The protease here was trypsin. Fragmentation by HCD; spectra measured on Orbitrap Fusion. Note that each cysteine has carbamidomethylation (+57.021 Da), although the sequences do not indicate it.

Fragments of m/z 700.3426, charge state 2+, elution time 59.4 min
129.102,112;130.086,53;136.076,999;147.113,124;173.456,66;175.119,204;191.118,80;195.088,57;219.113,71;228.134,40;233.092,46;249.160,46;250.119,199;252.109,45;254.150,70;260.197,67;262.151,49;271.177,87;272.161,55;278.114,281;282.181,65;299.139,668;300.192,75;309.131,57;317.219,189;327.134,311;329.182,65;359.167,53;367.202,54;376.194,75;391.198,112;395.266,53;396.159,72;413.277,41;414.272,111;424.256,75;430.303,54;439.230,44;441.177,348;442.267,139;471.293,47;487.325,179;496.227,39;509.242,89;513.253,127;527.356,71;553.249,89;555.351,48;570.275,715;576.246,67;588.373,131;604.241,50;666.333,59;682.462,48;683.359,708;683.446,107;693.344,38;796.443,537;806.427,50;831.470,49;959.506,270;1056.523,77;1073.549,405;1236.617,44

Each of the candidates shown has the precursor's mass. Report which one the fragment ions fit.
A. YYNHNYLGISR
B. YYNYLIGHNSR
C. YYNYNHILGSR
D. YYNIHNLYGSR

B = YYNYLIGHNSR. b and y ions matched to peaks: 7 for A, 13 for B, 9 for C and 7 for D.

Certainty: 0.99
Ions assigned: {"imm Y": 136.076, "y1": 175.119, "internal-GH": 195.088, "internal-YN-CO": 250.119, "internal-HN": 252.109, "y2": 262.151, "internal-YN": 278.114, "a2": 299.139, "internal-GHN": 309.131, "b2": 327.134, "y3-NH3": 359.167, "y3": 376.194, "internal-NYL": 391.198, "b3": 441.177, "y4-NH3": 496.227, "y4": 513.253, "y5-NH3": 553.249, "y5": 570.275, "a4": 576.246, "b4": 604.241, "y6-NH3": 666.333, "y6": 683.359, "y7": 796.443, "y8": 959.506, "y9-NH3": 1056.523, "y9": 1073.549, "y10": 1236.617}